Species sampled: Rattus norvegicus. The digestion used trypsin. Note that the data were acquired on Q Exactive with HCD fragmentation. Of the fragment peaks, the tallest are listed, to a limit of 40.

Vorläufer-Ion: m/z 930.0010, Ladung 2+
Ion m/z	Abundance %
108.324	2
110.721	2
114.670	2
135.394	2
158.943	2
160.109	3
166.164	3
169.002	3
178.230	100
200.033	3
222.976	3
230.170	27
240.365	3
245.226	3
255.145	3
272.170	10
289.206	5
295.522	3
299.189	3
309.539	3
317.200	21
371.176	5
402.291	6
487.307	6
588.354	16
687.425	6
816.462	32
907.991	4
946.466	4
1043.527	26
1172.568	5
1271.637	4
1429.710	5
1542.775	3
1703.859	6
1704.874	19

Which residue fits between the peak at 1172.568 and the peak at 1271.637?
The peaks are 99.069 apart, matching valine (V) with residue mass 99.068.

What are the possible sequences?
1. (tmt)-SLGTVEPIC(cam)SVNTPR (0.99)

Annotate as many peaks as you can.
816.462 is b6 | 230.170 is cleaved tag | 1043.527 is y9 | 317.200 is b1 | 588.354 is b4 | 272.170 is y2 | 487.307 is b3 | 687.425 is b5 | 402.291 is a2 | 1172.568 is y10 | 289.206 is a1 | 371.176 is internal-PIC(cam) | 1429.710 is y13 | 1271.637 is y11 | 946.466 is y8 | 1542.775 is y14 | 255.145 is y2-17

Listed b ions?
b1, b3, b4, b5 and b6.